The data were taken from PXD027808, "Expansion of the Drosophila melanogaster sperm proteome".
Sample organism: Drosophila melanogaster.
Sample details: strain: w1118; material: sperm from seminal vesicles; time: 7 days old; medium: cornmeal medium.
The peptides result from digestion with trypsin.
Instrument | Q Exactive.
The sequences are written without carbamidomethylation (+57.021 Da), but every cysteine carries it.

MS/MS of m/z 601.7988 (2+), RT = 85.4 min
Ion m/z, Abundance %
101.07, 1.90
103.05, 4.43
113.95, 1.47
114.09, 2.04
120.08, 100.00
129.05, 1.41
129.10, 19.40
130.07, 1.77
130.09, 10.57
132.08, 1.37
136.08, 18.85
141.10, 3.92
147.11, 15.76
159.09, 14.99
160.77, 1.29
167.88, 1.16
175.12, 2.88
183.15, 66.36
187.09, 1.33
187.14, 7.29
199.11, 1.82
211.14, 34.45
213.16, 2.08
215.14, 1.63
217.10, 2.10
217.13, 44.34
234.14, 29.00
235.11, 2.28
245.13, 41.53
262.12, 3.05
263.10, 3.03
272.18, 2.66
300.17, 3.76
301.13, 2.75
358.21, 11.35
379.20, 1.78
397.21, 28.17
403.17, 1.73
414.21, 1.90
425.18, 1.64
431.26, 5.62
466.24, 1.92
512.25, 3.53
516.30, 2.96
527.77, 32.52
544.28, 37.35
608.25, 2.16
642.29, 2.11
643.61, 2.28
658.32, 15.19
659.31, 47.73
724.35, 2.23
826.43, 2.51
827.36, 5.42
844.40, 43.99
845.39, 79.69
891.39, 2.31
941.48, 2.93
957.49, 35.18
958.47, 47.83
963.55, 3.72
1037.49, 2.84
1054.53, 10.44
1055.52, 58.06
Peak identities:
| m/z | ion |
|---|---|
| 120.08 | immonium F |
| 183.15 | int. PL-CO |
| 217.13 | a2 |
| 844.40 | y6 |
| 245.13 | b2 |
| 544.28 | y4 |
| 957.49 | y7 |
| 211.14 | int. PL |
| 527.77 | y8++ |
| 234.14 | y2 |
| 397.21 | y3 |
| 129.10 | y1-H2O |
| 136.08 | immonium Y |
| 147.11 | y1 |
| 159.09 | immonium W |
| 358.21 | b3 |
| 130.09 | y1-NH3 |
| 1054.53 | y8 |
| 827.36 | y6-NH3 |
| 300.17 | int. LW |
| 262.12 | int. NF |
| 1037.49 | b8-H2O |
| 301.13 | int. WN |
| 272.18 | int. LW-CO |
| 414.21 | int. LWN |
| 425.18 | int. NFY |
Candidate: FPLWNFYSK with an M+1 precursor (medium); alternatively FPLWN(deam)FYSK (very low)
The extra dalton could be deamidation or an isotope peak.
Neutral mass: 1201.583 Da (M+1 peak)